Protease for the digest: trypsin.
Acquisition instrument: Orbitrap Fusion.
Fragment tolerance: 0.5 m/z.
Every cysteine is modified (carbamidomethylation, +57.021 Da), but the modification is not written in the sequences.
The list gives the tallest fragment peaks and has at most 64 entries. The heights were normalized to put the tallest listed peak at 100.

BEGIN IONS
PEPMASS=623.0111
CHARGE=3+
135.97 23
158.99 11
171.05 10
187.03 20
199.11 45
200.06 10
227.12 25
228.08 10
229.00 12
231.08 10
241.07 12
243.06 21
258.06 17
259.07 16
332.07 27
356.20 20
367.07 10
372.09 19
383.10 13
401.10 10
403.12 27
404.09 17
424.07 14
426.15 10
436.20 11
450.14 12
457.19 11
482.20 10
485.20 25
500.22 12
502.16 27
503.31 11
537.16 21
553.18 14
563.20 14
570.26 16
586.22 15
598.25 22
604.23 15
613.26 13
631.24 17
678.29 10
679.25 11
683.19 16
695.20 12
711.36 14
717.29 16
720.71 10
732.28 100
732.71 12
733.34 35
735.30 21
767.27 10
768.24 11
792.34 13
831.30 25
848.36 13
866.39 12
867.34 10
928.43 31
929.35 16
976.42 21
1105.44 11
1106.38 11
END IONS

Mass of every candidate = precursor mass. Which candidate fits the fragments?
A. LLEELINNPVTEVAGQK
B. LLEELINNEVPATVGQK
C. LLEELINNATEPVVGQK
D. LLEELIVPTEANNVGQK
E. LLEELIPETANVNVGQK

A, that is, LLEELINNPVTEVAGQK. The counts of b and y ions that match are 13 for A, 7 for B, 7 for C, 6 for D and 6 for E.

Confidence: very high
Assignments:
y3 332.07
y4 403.12
y5 502.16
y6 631.24
y7 732.28
y8 831.30
y9 928.43
b2 227.12
b3 356.20
b4 485.20
b5 598.25
b6 711.36
b14²⁺ 768.24
y2-NH3 258.06
y6-H2O 613.26
a2 199.11
a4 457.19
y5 isotope 503.31
y9 isotope 929.35